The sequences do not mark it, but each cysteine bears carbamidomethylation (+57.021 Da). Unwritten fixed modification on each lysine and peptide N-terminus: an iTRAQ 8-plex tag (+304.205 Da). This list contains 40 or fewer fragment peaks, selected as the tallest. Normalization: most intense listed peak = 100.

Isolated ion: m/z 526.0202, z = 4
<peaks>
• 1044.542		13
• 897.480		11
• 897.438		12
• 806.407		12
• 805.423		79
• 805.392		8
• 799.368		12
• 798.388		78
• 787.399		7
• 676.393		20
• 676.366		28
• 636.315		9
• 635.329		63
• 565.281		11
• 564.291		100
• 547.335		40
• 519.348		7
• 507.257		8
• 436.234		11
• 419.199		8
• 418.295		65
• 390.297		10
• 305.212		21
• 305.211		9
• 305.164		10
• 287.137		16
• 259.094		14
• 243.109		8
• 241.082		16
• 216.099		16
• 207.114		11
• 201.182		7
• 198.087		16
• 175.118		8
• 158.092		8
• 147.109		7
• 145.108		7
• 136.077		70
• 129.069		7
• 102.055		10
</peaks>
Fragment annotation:
ion	m/z
y1 +R	175.12
y3 +NF	436.23
y5 +GA	564.29
y6 +A	635.33
y7 +Y	798.39
b1 +I	418.30
b2 +E	547.34
b3 +E	676.39
b4 +E	805.42
y1-NH3	158.09
y2-NH3	305.16
y3-NH3	419.20
b4-H2O	787.40
b7-H2O	1044.54
a1	390.30
a2	519.35
GSA-H2O internal	198.09
GSA internal	216.10
EE-H2O internal	241.08
GAN internal	243.11
EE internal	259.09
GSAA internal	287.14
immonium E	102.06
immonium Y	136.08
cleaved tag	305.21
First choice: IEEELGSAAVYAGANFR (99%)
Modified residues: only the fixed ones
Molecular formula: C86[13C]7H145N24[15N]O30
Monoisotopic mass: 2100.0794 Da
Error: -13.2 ppm
Explained intensity: 82%
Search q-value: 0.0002
Protein's organism: Arachis hypogaea

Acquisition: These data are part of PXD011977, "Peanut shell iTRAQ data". The sample was prepared from Arachis hypogaea. Sample details: run type: fraction series; material: shell; extract: high-pH reversed-phase peptide fraction; itraq channels: mixed treatment conditions. Protein digestion was performed with trypsin. Note that the instrument was TripleTOF 5600.